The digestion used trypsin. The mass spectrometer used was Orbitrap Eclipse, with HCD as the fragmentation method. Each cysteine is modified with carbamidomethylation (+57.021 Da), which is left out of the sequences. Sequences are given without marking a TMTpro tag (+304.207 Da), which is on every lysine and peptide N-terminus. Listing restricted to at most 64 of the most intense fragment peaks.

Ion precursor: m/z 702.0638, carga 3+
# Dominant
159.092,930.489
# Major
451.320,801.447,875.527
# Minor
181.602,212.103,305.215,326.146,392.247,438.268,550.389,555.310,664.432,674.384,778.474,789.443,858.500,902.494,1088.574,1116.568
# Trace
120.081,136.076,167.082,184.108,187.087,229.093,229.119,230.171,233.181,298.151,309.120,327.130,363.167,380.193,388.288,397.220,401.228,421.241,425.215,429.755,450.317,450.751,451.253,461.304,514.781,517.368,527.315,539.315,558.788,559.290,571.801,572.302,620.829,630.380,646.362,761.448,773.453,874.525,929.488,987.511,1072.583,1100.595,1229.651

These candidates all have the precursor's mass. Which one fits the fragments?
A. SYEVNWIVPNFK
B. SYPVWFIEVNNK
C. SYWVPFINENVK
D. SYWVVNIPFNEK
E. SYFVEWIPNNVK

E, which is SYFVEWIPNNVK. b and y ion matches: 3 for A, 4 for B, 5 for C, 4 for D and 12 for E.

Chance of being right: 99%
Ion assignments: 930.49 = b5+, 159.09 = imm. W, 451.32 = y1+, 875.53 = y5+, 801.45 = b4+, 555.31 = b2+, 664.43 = y3+, 550.39 = y2+, 326.15 = int(PNN), 1116.57 = b6+, 212.10 = int(PN), 438.27 = y5++, 778.47 = y4+, 392.25 = b1+, 858.50 = y5-NH3+, 674.38 = a3+, 1088.57 = a6+, 305.22 = intact tag, 902.49 = a5+, 120.08 = imm. F, 425.22 = int(PNNV), 773.45 = a4+, 1229.65 = b7+, 429.76 = y5-NH3++, 761.45 = y4-NH3+, 527.32 = a2+, 184.11 = int(PN-CO), 229.09 = int(NN), 229.12 = int(VE), 136.08 = imm. Y